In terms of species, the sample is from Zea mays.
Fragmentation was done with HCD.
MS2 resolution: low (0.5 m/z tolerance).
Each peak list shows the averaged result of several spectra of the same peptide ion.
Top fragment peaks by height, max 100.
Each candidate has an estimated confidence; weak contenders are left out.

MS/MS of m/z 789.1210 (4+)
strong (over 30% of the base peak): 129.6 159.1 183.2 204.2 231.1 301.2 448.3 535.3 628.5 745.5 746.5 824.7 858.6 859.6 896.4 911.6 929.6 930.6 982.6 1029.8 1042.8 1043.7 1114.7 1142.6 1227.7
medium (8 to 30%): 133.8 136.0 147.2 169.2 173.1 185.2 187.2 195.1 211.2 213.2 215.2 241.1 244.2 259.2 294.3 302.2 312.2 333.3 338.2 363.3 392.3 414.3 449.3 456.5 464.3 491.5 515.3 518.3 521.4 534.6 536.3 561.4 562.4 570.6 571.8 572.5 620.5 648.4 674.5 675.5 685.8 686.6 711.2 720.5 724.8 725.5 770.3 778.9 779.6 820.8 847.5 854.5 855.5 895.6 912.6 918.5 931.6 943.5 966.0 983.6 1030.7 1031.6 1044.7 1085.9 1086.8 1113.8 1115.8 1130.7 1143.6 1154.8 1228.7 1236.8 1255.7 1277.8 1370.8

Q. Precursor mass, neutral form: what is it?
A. 3152.455 Da, the result of (m/z minus 1.00728) times 4.

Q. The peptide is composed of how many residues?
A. 27 residues.

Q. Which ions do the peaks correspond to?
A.
  147.2 y1 +K
  204.2 y2 +G
  392.3 y4 +ST
  521.4 y5 +E
  620.5 y6 +V
  854.5 y8 +PH
  911.6 y9 +G
  456.5 y9^2+
  982.6 y10 +A
  1142.6 y11 +C(+57.02)
  1255.7 y12 +L
  628.5 y12^2+
  1370.8 y13 +D
  685.8 y13^2+
  778.9 y14^2+ +W
  1029.8 y18^2+
  1154.8 y20^2+ +HI
  824.7 y21^3+ +Y
  259.2 b2 +EE
  570.6 b5 +PIT
  1086.8 b17^2+
  187.2 y2-NH3
  241.1 b2-H2O
  338.2 b3-H2O
  231.1 a2
  136.0 Y immonium
  159.1 W immonium
  855.5 y8 M+1
  912.6 y9 M+1
  1143.6 y11 M+1

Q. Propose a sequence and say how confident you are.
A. EEPITIYHIGEEWWDLC(+57.02)AGPHVESTGK (prob. 99%)

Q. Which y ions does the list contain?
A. y1, y2, y4, y5, y6, y8, y9, y10, y11, y12, y13, y14, y18, y20 and y21.